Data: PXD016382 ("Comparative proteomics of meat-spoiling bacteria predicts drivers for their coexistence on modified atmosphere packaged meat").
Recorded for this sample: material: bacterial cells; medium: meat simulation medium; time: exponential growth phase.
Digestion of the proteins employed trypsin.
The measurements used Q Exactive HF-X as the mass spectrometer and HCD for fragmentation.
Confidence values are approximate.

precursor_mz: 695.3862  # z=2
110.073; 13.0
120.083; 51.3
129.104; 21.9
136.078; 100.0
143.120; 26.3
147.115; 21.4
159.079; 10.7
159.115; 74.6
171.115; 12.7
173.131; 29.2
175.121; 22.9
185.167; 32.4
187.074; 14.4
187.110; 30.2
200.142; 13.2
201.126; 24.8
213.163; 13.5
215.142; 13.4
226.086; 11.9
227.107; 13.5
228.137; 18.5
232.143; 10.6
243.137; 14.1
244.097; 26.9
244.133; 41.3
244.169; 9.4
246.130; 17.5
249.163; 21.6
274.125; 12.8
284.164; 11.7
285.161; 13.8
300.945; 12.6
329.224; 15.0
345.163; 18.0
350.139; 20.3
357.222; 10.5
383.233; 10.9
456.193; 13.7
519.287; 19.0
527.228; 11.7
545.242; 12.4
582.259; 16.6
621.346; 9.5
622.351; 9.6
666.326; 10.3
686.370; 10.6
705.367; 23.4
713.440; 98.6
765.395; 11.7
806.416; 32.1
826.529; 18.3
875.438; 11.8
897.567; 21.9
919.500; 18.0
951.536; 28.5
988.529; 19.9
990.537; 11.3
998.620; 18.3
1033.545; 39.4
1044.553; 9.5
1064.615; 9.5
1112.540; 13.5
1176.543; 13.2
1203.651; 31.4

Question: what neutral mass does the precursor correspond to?
1388.758 Da, the result of (m/z minus 1.00728) times 2.

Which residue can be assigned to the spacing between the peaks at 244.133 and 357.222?
Peak-to-peak difference 113.089; matches leucine or isoleucine (L/I), residue mass 113.084.

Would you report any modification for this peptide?
No, nothing to report.

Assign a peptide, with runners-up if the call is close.
SVGINLTWGTVDK
Certainty: highly likely

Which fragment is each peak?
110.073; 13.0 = n/a
120.083; 51.3 = n/a
129.104; 21.9 = y1-18
136.078; 100.0 = n/a
143.120; 26.3 = n/a
147.115; 21.4 = y1
159.079; 10.7 = n/a
159.115; 74.6 = a2
171.115; 12.7 = n/a
173.131; 29.2 = n/a
175.121; 22.9 = n/a
185.167; 32.4 = n/a
187.074; 14.4 = n/a
187.110; 30.2 = b2
200.142; 13.2 = n/a
201.126; 24.8 = n/a
213.163; 13.5 = n/a
215.142; 13.4 = n/a
226.086; 11.9 = n/a
227.107; 13.5 = n/a
228.137; 18.5 = n/a
232.143; 10.6 = n/a
243.137; 14.1 = n/a
244.097; 26.9 = n/a
244.133; 41.3 = b3
244.169; 9.4 = n/a
246.130; 17.5 = n/a
249.163; 21.6 = n/a
274.125; 12.8 = n/a
284.164; 11.7 = n/a
285.161; 13.8 = int GIN
300.945; 12.6 = n/a
329.224; 15.0 = a4
345.163; 18.0 = int TWG
350.139; 20.3 = n/a
357.222; 10.5 = b4
383.233; 10.9 = n/a
456.193; 13.7 = n/a
519.287; 19.0 = y5
527.228; 11.7 = n/a
545.242; 12.4 = n/a
582.259; 16.6 = n/a
621.346; 9.5 = n/a
622.351; 9.6 = n/a
666.326; 10.3 = n/a
686.370; 10.6 = precursor-18^2+
705.367; 23.4 = y6
713.440; 98.6 = n/a
765.395; 11.7 = n/a
806.416; 32.1 = y7
826.529; 18.3 = n/a
875.438; 11.8 = n/a
897.567; 21.9 = n/a
919.500; 18.0 = y8
951.536; 28.5 = n/a
988.529; 19.9 = n/a
990.537; 11.3 = n/a
998.620; 18.3 = n/a
1033.545; 39.4 = y9
1044.553; 9.5 = n/a
1064.615; 9.5 = n/a
1112.540; 13.5 = n/a
1176.543; 13.2 = n/a
1203.651; 31.4 = y11

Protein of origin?
LD-carboxypeptidase (CKN69_10105, A0A7Z8G4P4, Carnobacterium divergens), residues 155 to 167.

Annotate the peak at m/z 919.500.
The m/z 919.500 peak is y8, meaning the last 8 residues (LTWGTVDK), charge 1+.

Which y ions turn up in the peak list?
y1, y5, y6, y7, y8, y9 and y11.

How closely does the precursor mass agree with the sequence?
The theoretical value, m/z 695.3723, yields a relative error of +20.0 ppm.